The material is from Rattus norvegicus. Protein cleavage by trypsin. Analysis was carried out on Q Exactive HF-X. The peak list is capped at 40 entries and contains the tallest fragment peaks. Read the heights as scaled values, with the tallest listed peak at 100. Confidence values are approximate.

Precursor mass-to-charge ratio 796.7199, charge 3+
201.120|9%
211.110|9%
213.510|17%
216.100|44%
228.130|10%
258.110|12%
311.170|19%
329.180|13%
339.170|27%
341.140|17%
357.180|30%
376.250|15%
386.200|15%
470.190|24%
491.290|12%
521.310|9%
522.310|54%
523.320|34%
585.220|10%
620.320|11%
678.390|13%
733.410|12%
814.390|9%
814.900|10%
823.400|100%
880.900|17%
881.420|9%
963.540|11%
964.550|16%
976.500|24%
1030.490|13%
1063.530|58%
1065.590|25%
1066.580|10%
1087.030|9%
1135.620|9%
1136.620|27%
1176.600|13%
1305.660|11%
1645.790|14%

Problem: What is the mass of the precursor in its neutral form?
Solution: 2387.138 Da; that is (m/z − 1.00728) times 3.

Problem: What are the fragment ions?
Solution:
b2	216.100
b3-H2O	311.170
b3	329.180
internal GGEL	357.180
y3	376.250
b4	386.200
internal PGGEE	470.190
y4	491.290
y5	620.320
y6	733.410
y16-H2O 2+	814.390
y16-NH3 2+	814.900
y16 2+	823.400
y17 2+	880.900
y9	976.500
y20 2+	1030.490
y10	1063.530
y21 2+	1087.030
y11	1176.600
y12	1305.660
y16	1645.790

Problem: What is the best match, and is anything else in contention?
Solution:
1) NTLGLEDPGGEEISGGELEDTKK (confident, 99%)

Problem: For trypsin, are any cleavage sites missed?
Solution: 1, located after K22.

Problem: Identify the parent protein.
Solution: MIA SH3 domain ER export factor 3 (Mia3, A0ABK0LMS4), residues 850 to 872 (shared; other genes: 1).